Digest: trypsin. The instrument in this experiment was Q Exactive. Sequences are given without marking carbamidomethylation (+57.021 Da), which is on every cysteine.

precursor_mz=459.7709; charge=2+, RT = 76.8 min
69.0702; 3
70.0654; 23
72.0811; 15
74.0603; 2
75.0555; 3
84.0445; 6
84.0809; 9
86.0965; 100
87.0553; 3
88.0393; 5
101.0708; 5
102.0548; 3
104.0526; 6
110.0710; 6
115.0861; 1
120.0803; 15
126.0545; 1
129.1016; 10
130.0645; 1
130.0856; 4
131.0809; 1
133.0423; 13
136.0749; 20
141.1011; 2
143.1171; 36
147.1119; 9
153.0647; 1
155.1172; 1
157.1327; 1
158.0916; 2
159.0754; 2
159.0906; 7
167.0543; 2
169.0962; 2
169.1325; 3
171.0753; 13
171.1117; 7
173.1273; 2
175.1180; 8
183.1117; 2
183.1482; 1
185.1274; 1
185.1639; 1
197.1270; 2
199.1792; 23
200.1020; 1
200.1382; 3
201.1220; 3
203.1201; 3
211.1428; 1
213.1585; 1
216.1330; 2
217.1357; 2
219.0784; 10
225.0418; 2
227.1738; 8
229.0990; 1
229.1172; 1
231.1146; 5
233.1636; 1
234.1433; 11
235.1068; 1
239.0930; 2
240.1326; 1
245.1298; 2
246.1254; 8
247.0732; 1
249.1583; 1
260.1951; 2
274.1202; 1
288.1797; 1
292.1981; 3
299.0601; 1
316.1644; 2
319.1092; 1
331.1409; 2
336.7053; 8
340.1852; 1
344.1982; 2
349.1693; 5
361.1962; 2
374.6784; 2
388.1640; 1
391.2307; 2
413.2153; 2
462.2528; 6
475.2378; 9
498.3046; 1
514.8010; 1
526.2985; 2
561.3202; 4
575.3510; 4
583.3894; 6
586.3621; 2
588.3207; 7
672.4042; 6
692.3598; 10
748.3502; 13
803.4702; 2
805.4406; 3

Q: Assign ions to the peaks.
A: 147.1119: y1+ +K, 234.1433: y2+ +S, 349.1693: y3+ +D, 462.2528: y4+ +L, 561.3202: y5+ +V, 692.3598: y6+ +M, 805.4406: y7+ +L, 227.1738: b2+ +IL, 129.1016: y1-H2O+, 130.0856: y1-NH3+, 216.1330: y2-H2O+, 199.1792: a2+, 344.1982: LMV internal, 72.0811: immonium V, 84.0809: immonium K-NH3, 86.0965: immonium L/I, 88.0393: immonium D, 104.0526: immonium M

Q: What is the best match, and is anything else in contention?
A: ILMVLDSK
Match confidence: confident
Other candidates: none
Probable co-eluting peptide: GICINWR [z=2] - 171.1117: b2+, 175.1180: y1+, 331.1409: b3+, 361.1962: y2+, 475.2378: y3+, 588.3207: y4+, 748.3502: y5+